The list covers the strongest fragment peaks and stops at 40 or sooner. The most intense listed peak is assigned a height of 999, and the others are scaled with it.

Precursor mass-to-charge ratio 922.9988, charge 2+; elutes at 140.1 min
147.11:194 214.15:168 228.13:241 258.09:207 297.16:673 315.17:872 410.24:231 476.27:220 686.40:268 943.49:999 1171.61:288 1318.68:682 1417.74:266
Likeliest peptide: INSLVFDLPC(cam)PITDLK - 0.99
Elemental formula: C84H137N19O25S
Monoisotopic mass: 1843.9754 Da
Mass error: +4.2 ppm
Bond coverage: 9 of 15
Species: Caenorhabditis elegans
Precursor neutral mass: 1843.983 Da
Residues whose order the peaks leave open: I1-N2, D7-L8, P9-C10, P11-I12, T13-L15
Peak annotations:
| m/z | ion |
|---|---|
| 147.11 | y1 |
| 228.13 | b2 |
| 258.09 | int(PC(cam)) |
| 297.16 | b3-H2O |
| 315.17 | b3 |
| 410.24 | b4-H2O |
| 476.27 | y4 |
| 686.40 | y6 |
| 943.49 | y8 |
| 1171.61 | y10 |
| 1318.68 | y11 |
| 1417.74 | y12 |

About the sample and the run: Species of origin: Caenorhabditis elegans. The peptides come from proteins digested with trypsin. The peptide ions were fragmented by HCD; the mass spectrometer was Q Exactive HF.